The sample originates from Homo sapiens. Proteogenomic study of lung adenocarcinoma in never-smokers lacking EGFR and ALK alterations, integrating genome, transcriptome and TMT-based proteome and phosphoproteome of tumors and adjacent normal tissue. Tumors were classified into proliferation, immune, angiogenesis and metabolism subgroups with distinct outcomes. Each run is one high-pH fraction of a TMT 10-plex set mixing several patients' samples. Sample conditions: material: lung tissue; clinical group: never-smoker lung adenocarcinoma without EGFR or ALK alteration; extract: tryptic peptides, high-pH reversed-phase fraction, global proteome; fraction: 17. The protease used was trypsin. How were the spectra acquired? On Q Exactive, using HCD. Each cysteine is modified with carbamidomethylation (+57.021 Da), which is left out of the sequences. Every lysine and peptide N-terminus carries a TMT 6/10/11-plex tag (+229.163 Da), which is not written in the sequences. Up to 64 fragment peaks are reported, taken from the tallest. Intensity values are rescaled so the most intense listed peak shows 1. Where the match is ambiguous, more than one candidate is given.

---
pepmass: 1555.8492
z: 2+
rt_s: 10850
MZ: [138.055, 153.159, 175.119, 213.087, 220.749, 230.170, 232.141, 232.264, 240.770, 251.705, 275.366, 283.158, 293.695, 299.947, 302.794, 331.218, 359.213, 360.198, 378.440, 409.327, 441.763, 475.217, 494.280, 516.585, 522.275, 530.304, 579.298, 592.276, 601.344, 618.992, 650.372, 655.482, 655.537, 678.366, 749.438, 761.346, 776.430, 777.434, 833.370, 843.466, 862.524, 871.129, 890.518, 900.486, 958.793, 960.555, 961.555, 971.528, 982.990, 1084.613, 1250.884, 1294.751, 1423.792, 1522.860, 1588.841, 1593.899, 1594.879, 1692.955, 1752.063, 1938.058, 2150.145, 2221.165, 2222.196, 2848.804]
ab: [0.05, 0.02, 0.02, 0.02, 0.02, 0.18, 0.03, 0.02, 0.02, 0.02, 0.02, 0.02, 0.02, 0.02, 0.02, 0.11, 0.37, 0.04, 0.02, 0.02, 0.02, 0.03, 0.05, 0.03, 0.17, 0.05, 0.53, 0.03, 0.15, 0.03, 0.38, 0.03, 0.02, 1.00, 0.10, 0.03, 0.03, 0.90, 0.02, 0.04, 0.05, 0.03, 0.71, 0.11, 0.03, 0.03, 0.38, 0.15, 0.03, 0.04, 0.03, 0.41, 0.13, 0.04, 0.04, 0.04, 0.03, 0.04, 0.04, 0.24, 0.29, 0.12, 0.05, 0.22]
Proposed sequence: EYGVVLAPDGSTVAVEPLLAGLEAGLQGR (confident)
Modifications: only the fixed ones | Calculated monoisotopic mass: 3109.6862 Da | Intensity explained: 87% | Cleavages seen: 22 of 28 | Organism: Homo sapiens | Neutral mass: 3109.684 Da | Residues the ladder does not order: P8-D9, G10-T12, P17-L18, L22-E23, G25-L26
Peak assignments: y1 = 175.119 | PD internal = 213.087 | cleaved tag = 230.170 | y2 = 232.141 | a1 = 331.218 | b1 = 359.213 | y3 = 360.198 | a2 = 494.280 | b2 = 522.275 | y5 = 530.304 | b3 = 579.298 | y6 = 601.344 | a4 = 650.372 | b4 = 678.366 | a5 = 749.438 | b5 = 777.434 | y8 = 843.466 | a6 = 862.524 | b6 = 890.518 | y9 = 900.486 | b7 = 961.555 | y10 = 971.528 | y11 = 1084.613 | y13 = 1294.751 | y14 = 1423.792 | y15 = 1522.860 | b14 = 1588.841 | y16 = 1593.899 | y17 = 1692.955 | y20 = 1938.058 | y22 = 2150.145 | y23 = 2221.165